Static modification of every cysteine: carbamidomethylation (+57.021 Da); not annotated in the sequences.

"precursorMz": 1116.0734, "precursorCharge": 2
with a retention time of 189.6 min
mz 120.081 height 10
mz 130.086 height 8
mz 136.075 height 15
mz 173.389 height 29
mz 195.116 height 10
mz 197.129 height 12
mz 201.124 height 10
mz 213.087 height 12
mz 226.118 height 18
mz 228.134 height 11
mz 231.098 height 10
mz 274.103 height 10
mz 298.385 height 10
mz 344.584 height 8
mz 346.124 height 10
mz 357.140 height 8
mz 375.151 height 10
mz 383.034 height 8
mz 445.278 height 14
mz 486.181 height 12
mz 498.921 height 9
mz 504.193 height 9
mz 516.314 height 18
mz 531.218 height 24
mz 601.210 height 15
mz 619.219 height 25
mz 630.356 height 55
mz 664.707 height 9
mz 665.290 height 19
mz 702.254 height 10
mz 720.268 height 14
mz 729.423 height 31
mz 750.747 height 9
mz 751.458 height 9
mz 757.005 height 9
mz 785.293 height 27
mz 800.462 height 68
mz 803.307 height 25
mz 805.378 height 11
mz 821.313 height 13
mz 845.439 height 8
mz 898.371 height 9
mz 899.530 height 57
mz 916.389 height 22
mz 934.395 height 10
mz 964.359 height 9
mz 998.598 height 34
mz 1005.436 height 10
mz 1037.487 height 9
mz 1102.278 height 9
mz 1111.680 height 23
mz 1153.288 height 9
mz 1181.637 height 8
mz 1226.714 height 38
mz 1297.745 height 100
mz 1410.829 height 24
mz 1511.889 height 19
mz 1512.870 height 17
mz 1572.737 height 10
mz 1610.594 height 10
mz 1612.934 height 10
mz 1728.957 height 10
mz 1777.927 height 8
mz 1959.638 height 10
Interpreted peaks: 130.086 is y1-NH3, 213.087 is int(ET-H2O), 231.098 is int(ET), 274.103 is b3, 346.124 is int(TED), 357.140 is b4-H2O, 375.151 is b4, 445.278 is y4, 486.181 is b5-H2O, 504.193 is b5, 516.314 is y5, 601.210 is b6-H2O, 619.219 is b6, 630.356 is y6, 702.254 is b7-H2O, 720.268 is b7, 729.423 is y7, 800.462 is y8, 803.307 is b8-H2O, 821.313 is b8, 899.530 is y9, 916.389 is b9-H2O, 934.395 is b9, 998.598 is y10, 1005.436 is b10, 1111.680 is y11, 1226.714 is y12, 1297.745 is y13, 1410.829 is y14, 1511.889 is y15, 1612.934 is y16
ID: SGETEDTTIADLVVAVNAGQIK - very high
Mods: none
Formula: C94H159N25O37
Theoretical neutral mass: 2230.1329 Da
Error: -0.3 ppm
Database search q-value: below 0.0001
Measured neutral mass: 2230.132 Da
Residues the ladder does not order: S1-E3, G19-K22

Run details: Recorded for this sample: organism: human gut microbiota; material: fecal microbes (stool). The digestion used trypsin. The instrument was Orbitrap Fusion, and the fragmentation method was HCD.